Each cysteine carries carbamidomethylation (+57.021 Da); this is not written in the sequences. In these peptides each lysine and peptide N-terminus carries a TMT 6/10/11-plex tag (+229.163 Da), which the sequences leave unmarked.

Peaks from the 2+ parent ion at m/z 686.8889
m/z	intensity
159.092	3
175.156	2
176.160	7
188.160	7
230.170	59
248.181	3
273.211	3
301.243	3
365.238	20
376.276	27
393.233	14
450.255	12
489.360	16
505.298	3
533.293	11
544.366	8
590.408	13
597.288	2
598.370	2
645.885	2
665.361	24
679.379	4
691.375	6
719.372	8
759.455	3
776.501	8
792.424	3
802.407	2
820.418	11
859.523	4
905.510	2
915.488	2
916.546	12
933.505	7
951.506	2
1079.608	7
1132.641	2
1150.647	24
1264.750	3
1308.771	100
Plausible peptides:
1) YGM(ox)WTIK (confidence 0.99)
Formula: C59[13C]8H103N11[15N]2O15S; Intensity explained: 50%; Bond coverage: 6 of 6; From protein: Complement C5 (C5, P01031); Taxon: Homo sapiens; Precursor neutral mass: 1371.763 Da
Ion assignments: 376.276: y1; 489.360: y2; 590.408: y3; 393.233: b1; 450.255: b2; 597.288: b3; 759.455: y4-NH3; 859.523: y5-CH4SO; 905.510: y5-H2O; 916.546: y6-CH4SO; 533.293: b3-CH4SO; 719.372: b4-CH4SO; 820.418: b5-CH4SO; 933.505: b6-CH4SO; 365.238: a1; 159.092: W immonium; 230.170: intact tag

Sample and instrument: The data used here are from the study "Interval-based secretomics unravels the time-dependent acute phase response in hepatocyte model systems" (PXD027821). The sample was obtained from Homo sapiens. The sample: material: secretome (cell culture supernatant). Cleavage enzyme: trypsin. Instrument used: Q Exactive.